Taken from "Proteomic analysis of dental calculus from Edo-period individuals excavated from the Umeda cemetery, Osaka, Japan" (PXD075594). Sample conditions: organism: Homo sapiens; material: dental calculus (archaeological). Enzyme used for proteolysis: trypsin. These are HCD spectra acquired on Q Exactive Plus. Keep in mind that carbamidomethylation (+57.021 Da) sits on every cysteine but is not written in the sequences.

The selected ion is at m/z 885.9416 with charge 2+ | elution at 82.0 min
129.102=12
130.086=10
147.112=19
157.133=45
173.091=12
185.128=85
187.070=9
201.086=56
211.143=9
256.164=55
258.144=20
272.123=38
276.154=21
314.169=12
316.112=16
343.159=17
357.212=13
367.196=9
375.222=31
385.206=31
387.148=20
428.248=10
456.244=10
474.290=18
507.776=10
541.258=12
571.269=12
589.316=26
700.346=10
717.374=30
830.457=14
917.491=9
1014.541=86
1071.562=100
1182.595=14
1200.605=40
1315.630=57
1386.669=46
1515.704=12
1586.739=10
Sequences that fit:
1. ALAEAN[Deamidated]EGPSLQDVVEK, probability 99%
Precursor mass error: +0.2 ppm; Explained intensity: 99%; Backbone bonds with an ion: 15 of 16; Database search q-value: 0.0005; Precursor neutral mass: 1769.869 Da; Order not fixed by the main ion series: A1-L2
What each peak is: 1071.562 [y10], 1014.541 [y9], 185.128 [b2], 1315.630 [y12], 201.086 [internal AE], 256.164 [b3], 1386.669 [y13], 157.133 [a2], 1200.605 [y11], 272.123 [internal AEA], 375.222 [y3], 385.206 [b4], 717.374 [y6], 589.316 [y5], 276.154 [y2], 258.144 [y2-H2O], 387.148 [internal AEAN[Deamidated]], 147.112 [y1], 474.290 [y4], 343.159 [internal QDV], 316.112 [internal EAN[Deamidated]], 830.457 [y7], 1182.595 [y11-H2O], 357.212 [y3-H2O], 571.269 [b6], 314.169 [internal LAE], 129.102 [y1-H2O], 173.091 [internal AE-CO], 1515.704 [y14], 541.258 [internal PSLQD], 130.086 [y1-NH3], 700.346 [y6-NH3], 1586.739 [y15], 507.776 [y9++], 456.244 [b5], 428.248 [a5], 367.196 [b4-H2O], 187.070 [internal AN[Deamidated]], 917.491 [y8]